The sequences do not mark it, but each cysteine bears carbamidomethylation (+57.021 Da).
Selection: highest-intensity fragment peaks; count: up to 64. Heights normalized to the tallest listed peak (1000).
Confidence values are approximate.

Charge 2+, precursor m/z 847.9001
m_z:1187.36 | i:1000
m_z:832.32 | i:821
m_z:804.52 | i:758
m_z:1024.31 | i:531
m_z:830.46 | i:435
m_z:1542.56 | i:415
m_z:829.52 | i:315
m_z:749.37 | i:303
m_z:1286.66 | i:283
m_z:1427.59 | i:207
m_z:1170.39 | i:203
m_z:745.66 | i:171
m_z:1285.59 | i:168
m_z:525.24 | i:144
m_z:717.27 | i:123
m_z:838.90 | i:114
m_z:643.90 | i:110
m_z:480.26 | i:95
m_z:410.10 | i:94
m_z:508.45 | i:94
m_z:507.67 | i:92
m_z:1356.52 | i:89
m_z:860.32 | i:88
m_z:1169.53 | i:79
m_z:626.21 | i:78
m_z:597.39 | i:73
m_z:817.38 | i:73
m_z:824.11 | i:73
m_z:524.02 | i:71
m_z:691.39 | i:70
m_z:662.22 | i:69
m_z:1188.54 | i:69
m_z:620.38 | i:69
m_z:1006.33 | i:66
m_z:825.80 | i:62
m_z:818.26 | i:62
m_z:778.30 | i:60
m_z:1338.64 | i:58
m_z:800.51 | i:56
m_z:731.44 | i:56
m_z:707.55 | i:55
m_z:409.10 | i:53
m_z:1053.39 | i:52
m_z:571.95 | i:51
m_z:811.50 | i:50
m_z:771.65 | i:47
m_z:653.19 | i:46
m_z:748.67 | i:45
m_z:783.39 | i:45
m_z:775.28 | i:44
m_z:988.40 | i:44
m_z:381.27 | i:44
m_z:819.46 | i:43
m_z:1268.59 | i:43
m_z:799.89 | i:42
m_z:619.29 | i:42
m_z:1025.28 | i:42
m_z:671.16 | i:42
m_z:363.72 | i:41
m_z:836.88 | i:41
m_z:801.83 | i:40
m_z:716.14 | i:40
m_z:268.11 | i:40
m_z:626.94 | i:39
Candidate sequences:
- GFGFVYFQSHDAADK[Label:13C(6)] [almost certain, 99%]
Molecular formula: C73[13C]6H105N19O23
Calculated mass: 1693.7832 Da
Matched intensity: 54%
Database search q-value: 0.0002
Protein: Heterogeneous nuclear ribonucleoprotein A0 (Hnrnpa0, Q9CX86)
Residues: 140-154
Measured neutral mass: 1693.786 Da
Interpreted peaks: 268.11 (y2+), 381.27 (a4+), 409.10 (b4+), 410.10 (y4+), 480.26 (a5+), 525.24 (y5+), 643.90 (y11++), 653.19 (b6-H2O+), 662.22 (y6+), 671.16 (b6+), 717.27 (y12++), 745.66 (y13++), 749.37 (y7+), 800.51 (b7-H2O+), 838.90 (precursor-H2O++), 860.32 (y8-NH3+), 1006.33 (y9-H2O+), 1024.31 (y9+), 1025.28 (y9+ isotope), 1169.53 (y10-H2O+), 1170.39 (b10+), 1187.36 (y10+), 1188.54 (y10+ isotope), 1285.59 (b11+), 1286.66 (y11+), 1338.64 (b12-H2O+), 1356.52 (b12+), 1427.59 (b13+), 1542.56 (b14+)

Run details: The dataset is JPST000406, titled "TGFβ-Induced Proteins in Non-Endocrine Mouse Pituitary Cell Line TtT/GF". The biological material was derived from Mus musculus. Sample conditions: strain: TtT/GF; material: cultured cells; silac mix: vehicle (light) and TGFβ (heavy); fraction: fraction 9. The digest was prepared with trypsin. Acquired on LTQ Orbitrap. Fragment tolerance: 0.5 m/z.